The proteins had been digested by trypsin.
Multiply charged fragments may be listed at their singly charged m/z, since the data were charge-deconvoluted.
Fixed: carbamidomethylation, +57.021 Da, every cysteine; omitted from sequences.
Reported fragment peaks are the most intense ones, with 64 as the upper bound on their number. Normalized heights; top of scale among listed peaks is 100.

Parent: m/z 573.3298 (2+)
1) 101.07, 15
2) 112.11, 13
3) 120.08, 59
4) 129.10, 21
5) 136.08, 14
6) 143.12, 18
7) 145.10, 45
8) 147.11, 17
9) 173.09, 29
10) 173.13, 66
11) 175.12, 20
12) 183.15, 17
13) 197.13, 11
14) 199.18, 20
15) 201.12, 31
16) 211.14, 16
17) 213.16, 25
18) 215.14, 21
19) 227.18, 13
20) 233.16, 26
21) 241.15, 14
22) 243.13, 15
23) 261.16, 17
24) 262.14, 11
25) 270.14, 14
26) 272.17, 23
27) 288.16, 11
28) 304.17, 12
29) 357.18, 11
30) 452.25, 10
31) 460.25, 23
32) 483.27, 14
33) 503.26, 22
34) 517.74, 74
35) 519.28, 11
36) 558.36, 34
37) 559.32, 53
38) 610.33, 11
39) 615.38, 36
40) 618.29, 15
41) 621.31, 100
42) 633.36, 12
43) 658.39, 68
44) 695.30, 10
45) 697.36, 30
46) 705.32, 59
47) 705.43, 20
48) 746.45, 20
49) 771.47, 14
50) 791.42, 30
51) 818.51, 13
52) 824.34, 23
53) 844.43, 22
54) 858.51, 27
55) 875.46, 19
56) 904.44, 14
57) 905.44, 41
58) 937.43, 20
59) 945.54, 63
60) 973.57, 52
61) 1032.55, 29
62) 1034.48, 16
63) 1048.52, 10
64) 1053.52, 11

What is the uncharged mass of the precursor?
Multiplying (m/z − 1.00728) by 2 gives a neutral mass of 1144.645 Da.

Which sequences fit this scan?
SLSSLVVSTPR (99%)

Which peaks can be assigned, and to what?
{"175.12": "y1", "272.17": "y2", "460.25": "y4", "559.32": "y5", "658.39": "y6", "771.47": "y7", "858.51": "y8", "945.54": "y9", "201.12": "b2", "288.16": "b3", "270.14": "b3-18", "357.18": "b4-18", "173.13": "a2"}